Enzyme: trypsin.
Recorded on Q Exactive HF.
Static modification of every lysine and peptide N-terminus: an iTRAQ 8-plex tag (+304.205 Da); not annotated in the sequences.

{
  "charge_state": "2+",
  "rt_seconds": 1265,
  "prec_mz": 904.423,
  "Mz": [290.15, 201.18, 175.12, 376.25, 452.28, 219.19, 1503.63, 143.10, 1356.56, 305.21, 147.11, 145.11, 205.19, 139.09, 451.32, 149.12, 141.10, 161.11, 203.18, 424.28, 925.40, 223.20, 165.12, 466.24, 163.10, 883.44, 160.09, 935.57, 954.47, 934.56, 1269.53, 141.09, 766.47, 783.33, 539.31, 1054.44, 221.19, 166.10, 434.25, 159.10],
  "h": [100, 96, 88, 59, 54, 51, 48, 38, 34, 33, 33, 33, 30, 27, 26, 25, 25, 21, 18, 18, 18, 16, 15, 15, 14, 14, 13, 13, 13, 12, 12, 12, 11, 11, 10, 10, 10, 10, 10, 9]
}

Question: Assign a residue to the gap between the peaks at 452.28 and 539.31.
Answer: Observed difference: 87.03. Matching residue: serine (S). Residue mass: 87.03.

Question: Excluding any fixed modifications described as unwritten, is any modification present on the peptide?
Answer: No, none to report.

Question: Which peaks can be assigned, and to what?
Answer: [(175.12, "y(1) +R"), (290.15, "y(2) +D"), (783.33, "y(7)"), (925.40, "y(9) +AA"), (1054.44, "y(10) +E"), (1269.53, "y(12) +SQ"), (1356.56, "y(13) +S"), (452.28, "b(1) +F"), (539.31, "b(2) +S"), (883.44, "b(5) +SQE"), (424.28, "a(1)"), (305.21, "cleaved tag")]

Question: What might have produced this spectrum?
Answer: FSSQEAASSFGDDR [99%]

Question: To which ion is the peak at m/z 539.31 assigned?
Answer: Assignment for m/z 539.31: b(2), i.e. the first 2 residues (FS), charge 1+.

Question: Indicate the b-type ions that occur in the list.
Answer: b1, b2 and b5.